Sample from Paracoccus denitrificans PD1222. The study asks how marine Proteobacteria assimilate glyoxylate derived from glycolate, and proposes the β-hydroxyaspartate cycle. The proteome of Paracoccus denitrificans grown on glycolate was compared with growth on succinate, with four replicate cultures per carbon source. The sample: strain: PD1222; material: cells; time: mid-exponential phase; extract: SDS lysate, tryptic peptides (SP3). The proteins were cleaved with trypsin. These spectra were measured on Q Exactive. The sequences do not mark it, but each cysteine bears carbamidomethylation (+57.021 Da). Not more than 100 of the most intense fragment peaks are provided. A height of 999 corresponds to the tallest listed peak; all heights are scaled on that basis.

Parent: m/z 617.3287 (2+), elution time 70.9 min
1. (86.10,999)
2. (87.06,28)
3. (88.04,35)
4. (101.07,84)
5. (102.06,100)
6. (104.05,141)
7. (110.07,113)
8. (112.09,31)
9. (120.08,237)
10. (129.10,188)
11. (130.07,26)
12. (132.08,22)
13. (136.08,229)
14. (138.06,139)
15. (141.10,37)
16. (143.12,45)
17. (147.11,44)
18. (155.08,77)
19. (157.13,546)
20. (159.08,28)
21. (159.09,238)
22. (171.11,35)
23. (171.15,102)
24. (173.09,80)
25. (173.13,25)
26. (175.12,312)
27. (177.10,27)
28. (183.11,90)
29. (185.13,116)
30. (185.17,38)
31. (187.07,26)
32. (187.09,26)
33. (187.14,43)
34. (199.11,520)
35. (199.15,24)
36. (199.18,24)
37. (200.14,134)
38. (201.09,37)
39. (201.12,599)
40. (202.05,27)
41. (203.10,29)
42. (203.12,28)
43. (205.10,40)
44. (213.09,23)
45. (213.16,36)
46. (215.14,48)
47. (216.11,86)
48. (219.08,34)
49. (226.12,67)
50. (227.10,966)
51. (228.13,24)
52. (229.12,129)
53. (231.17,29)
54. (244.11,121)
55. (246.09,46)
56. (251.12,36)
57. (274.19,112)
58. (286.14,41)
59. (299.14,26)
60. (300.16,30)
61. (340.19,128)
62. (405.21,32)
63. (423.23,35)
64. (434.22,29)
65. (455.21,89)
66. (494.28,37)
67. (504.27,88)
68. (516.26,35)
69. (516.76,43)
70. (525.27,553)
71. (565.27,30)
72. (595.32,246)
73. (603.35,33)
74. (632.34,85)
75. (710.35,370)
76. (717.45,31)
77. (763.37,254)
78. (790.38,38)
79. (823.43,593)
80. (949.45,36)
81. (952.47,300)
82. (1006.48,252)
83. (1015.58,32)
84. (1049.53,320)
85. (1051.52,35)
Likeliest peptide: AIPEIDTAFTR
Reliability: high
Not ruled out: none
Formula: C55H88N14O18; Monoisotopic mass: 1232.6401 Da; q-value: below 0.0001; Taxon: Paracoccus denitrificans; Measured neutral mass: 1232.643 Da; Order not shown by the fragments: A1-I2, F9-T10
Peak labels: 86.10 immonium L/I; 88.04 immonium D; 102.06 immonium E; 112.09 immonium R-17; 120.08 immonium F; 155.08 TA-18 internal; 157.13 a2; 173.09 TA internal; 175.12 y1; 185.13 b2; 199.11 PE-28 internal; 201.12 ID-28 internal; 227.10 PE internal; 229.12 ID internal; 340.19 IPE internal; 423.23 y3; 455.21 PEID internal; 494.28 y4; 516.26 y9-18(2+); 516.76 y9-18(2+) isotope; 525.27 y9(2+); 595.32 y5; 710.35 y6; 823.43 y7; 952.47 y8; 1049.53 y9